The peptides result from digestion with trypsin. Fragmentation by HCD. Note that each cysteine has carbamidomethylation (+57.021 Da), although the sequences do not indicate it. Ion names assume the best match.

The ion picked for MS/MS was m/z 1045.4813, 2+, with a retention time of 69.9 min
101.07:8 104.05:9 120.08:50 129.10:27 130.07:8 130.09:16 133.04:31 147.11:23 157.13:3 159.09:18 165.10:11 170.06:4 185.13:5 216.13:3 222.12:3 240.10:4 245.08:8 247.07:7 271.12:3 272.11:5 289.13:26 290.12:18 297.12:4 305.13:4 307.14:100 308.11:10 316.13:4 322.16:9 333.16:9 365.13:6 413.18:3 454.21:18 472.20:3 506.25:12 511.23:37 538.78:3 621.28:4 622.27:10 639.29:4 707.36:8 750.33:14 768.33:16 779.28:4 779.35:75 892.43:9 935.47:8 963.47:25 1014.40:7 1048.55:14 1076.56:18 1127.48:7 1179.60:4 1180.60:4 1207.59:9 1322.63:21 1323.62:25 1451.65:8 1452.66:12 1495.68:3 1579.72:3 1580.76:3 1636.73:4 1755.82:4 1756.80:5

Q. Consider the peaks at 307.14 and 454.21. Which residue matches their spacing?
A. Here the gap is 147.07, a match for phenylalanine (F) with its residue mass of 147.07.

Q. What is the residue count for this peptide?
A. A total of 17 residues.

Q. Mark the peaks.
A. y1 = 147.11, y2 = 307.14, y3 = 454.21, y4 = 511.23, y5 = 639.29, y6 = 768.33, y8 = 1014.40, y9 = 1127.48, b3 = 506.25, b6 = 779.35, b7 = 892.43, b8 = 963.47, b9 = 1076.56, b9++ = 538.78, b10 = 1207.59, b11 = 1322.63, b13 = 1579.72, b14 = 1636.73, y1-H2O = 129.10, y1-NH3 = 130.09, y2-H2O = 289.13, y2-NH3 = 290.12, y5-NH3 = 622.27, y6-H2O = 750.33, a2 = 322.16, a8 = 935.47, a9 = 1048.55, a10 = 1179.60, IA-CO internal = 157.13, IA internal = 185.13, DE internal = 245.08, MD internal = 247.07, FC internal = 308.11, QGF internal = 333.16, GFC internal = 365.13, immonium Q = 101.07, immonium M = 104.05, immonium F = 120.08, immonium C(cam) = 133.04, immonium W = 159.09, a10 M+1 = 1180.60, b11 M+1 = 1323.62

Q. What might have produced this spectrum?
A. WYRTGDIALMDEQGFCK
How sure: 99%

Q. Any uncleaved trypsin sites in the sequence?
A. 1, C-terminal to R3.

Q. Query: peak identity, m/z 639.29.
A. The peak at m/z 639.29 is y5: the last 5 residues (QGFCK), charge 1+.

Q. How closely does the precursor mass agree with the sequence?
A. That is an error of +4.0 ppm, since the calculated m/z is 1045.4771.